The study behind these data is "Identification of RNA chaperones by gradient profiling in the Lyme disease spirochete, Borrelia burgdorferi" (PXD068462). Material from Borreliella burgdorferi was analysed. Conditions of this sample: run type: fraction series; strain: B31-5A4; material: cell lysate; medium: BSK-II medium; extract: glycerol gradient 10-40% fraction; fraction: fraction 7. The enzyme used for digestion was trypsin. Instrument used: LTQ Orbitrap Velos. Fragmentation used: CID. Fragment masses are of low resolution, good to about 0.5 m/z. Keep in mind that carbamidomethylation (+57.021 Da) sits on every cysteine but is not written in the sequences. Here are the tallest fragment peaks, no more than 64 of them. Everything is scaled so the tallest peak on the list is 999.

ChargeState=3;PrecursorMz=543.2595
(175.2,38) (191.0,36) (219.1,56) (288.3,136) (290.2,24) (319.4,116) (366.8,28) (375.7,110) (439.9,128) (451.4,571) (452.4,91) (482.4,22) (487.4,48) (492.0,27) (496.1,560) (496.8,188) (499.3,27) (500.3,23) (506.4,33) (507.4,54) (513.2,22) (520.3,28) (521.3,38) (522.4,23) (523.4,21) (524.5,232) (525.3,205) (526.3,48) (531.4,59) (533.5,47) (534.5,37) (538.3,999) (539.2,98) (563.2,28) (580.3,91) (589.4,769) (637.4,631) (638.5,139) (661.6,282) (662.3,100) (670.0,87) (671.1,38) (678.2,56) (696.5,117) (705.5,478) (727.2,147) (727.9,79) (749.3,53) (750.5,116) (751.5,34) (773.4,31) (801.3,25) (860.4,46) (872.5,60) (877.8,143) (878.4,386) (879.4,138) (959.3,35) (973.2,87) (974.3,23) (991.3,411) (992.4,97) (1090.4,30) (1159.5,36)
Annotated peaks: 175.2 is y(1), 288.3 is y(2), 451.4 is y(3), 538.3 is y(4), 637.4 is y(5), 319.4 is y(5) 2+, 750.5 is y(6), 533.5 is y(9) 2+, 670.0 is y(12) 2+, 705.5 is y(13) 2+, 219.1 is b(2), 290.2 is b(3), 492.0 is b(5), 563.2 is b(6), 678.2 is b(7), 749.3 is b(8), 878.4 is b(9), 439.9 is b(9) 2+, 991.3 is b(10), 496.1 is b(10) 2+, 1090.4 is b(11), 589.4 is b(12) 2+, 727.2 is b(14) 2+, 520.3 is y(4)-H2O, 521.3 is y(4)-NH3, 524.5 is y(9)-H2O 2+, 696.5 is y(13)-H2O 2+, 860.4 is b(9)-H2O, 487.4 is b(10)-H2O 2+, 1159.5 is b(12)-H2O, 580.3 is b(12)-H2O 2+, 191.0 is a(2), 452.4 is y(3) isotope, 539.2 is y(4) isotope, 638.5 is y(5) isotope, 751.5 is y(6) isotope, 879.4 is b(9) isotope, 992.4 is b(10) isotope
Putative peptide: SMASDADAELVSYIR
Chance of being right: 99%
Elemental formula: C68H110N18O26S
Calculated mass: 1626.7559 Da
Share of listed intensity explained: 80%
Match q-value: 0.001
From protein: Probable M18 family aminopeptidase 1 (apeA, P0C925)
Taxon: Borreliella burgdorferi
Order taken from the database: S1-M2, S4-D5